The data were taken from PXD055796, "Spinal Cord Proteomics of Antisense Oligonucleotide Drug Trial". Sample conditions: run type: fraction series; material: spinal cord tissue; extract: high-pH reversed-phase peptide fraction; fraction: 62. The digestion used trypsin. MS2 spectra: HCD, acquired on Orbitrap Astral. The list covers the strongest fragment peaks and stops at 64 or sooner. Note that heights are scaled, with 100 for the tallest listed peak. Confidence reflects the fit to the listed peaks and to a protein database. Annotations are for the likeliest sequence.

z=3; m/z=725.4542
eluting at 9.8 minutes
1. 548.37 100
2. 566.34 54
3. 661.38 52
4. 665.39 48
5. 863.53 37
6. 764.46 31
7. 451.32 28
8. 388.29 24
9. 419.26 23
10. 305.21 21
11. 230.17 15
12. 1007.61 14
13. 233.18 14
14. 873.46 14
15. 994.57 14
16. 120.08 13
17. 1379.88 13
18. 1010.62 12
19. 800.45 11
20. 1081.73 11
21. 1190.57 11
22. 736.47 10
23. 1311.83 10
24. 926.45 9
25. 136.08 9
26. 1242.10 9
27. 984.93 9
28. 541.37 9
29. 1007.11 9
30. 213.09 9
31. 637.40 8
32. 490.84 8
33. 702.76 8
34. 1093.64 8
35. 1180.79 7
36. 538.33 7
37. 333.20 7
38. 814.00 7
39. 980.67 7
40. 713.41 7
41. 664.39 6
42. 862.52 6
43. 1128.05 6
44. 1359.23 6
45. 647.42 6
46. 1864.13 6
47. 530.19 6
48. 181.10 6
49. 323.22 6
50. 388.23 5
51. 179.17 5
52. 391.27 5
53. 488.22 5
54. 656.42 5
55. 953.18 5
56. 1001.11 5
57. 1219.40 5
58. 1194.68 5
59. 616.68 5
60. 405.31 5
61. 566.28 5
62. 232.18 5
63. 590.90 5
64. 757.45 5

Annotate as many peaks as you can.
451.32 -> y1, 548.37 -> y2, 980.67 -> y3, 490.84 -> y3^2, 1081.73 -> y4, 541.37 -> y4^2, 1180.79 -> y5, 590.90 -> y5^2, 1311.83 -> y6, 656.42 -> y6^2, 419.26 -> b1, 665.39 -> b3, 764.46 -> b4, 863.53 -> b5, 994.57 -> b6, 1093.64 -> b7, 1194.68 -> b8, 814.00 -> b9^2, 862.52 -> b10^2, 647.42 -> y6-18^2, 391.27 -> a1, 538.33 -> a2, 637.40 -> a3, 736.47 -> a4, 120.08 -> F immonium, 305.21 -> whole tag

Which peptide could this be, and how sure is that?
[+304.2071]-NFVVVMVTK[+304.2071]PK[+304.2071], probability 99%

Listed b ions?
b1, b3, b4, b5, b6, b7, b8, b9 and b10.

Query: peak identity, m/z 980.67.
The m/z 980.67 peak is y3, meaning the last 3 residues (KPK), charge 1+.